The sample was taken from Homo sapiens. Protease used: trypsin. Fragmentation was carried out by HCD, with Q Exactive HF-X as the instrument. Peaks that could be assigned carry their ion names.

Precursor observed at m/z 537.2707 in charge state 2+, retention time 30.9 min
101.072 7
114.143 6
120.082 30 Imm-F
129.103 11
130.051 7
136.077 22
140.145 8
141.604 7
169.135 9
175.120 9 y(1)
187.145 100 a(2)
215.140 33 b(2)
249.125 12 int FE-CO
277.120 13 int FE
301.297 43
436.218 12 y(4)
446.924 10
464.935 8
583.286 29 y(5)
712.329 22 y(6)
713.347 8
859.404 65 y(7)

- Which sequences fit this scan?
  TLFEFSSSR (prob. 0.99)

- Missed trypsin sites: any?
  The peptide contains none.

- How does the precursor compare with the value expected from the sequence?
  From the calculated m/z, 537.2667, an error of +7.4 ppm follows.